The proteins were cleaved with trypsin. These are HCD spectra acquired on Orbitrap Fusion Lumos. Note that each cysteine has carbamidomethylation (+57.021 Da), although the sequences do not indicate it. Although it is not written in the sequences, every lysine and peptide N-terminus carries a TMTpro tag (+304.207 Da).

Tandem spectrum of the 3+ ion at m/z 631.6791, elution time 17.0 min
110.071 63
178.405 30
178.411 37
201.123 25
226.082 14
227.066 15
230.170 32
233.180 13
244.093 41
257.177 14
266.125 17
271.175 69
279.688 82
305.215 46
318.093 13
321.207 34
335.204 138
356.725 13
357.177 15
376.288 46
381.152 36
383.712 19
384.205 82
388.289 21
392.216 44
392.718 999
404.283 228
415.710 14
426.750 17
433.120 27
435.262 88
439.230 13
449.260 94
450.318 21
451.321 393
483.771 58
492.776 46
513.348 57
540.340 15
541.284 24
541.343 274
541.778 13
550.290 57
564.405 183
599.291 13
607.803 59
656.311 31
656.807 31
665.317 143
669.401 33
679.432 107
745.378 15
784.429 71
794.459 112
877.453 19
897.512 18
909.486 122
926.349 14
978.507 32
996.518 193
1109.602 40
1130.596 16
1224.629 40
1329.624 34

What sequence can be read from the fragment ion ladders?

The precursor, m/z 631.6791 with charge state 3+, has neutral mass 1892.015 Da.

The y series is read from the C-terminus and starts from water plus a proton (19.018):
y1 451.321: +432.303 = K(+304.21)
y2 564.405: +113.084 = L/I
y3 679.432: +115.027 = D
y4 794.459: +115.027 = D
y5 909.486: +115.027 = D
y6 996.518: +87.032 = S
y7 1109.602: +113.084 = L/I
y8 1224.629: +115.027 = D
Subtracting the last y ion from MH+: 668.39 = a gap that this step does not resolve

Here is the b series, read from the N-terminus and starting from a proton (1.007):
b1 404.283: +403.276 = V with the terminal +304.21
b2 541.343: +137.060 = H
b3 669.401: +128.058 = Q
b4 784.429: +115.028 = D
b5 897.512: +113.083 = L/I
b(n) 1329.624: +432.112 = a gap that this step does not resolve
What is left from the last b ion to MH+ less water: 545.39 = a gap (could be K(+304.21) + L/I, in either order)

The peptide that matches is VHQDLSDDDIK, with a calculated mass of 1892.014 Da. The ladders do not distinguish L from I.

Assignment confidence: near certain
Ion assignments: 392.718 -> b4^2+, 451.321 -> y1, 541.343 -> b2, 404.283 -> b1, 996.518 -> y6, 564.405 -> y2, 665.317 -> b9^2+, 335.204 -> b3^2+, 909.486 -> y5, 794.459 -> y4, 679.432 -> y3, 449.260 -> b5^2+, 384.205 -> b4-17^2+, 784.429 -> b4, 271.175 -> b2^2+, 110.071 -> imm. H, 607.803 -> b8^2+, 483.771 -> b6-18^2+, 513.348 -> a2, 550.290 -> b7^2+, 492.776 -> b6^2+, 305.215 -> whole tag, 376.288 -> a1, 244.093 -> QD internal, 1109.602 -> y7, 1224.629 -> y8, 381.152 -> HQD internal, 1329.624 -> b9, 669.401 -> b3, 978.507 -> y6-18, 656.807 -> b9-17^2+, 656.311 -> b9-18^2+, 433.120 -> SDDD internal, 201.123 -> LS internal, 541.284 -> b7-18^2+, 383.712 -> b4-18^2+, 897.512 -> b5, 266.125 -> HQ internal, 357.177 -> QDL internal, 745.378 -> y10^2+, 541.778 -> b7-17^2+, 599.291 -> b8-17^2+, 318.093 -> SDD internal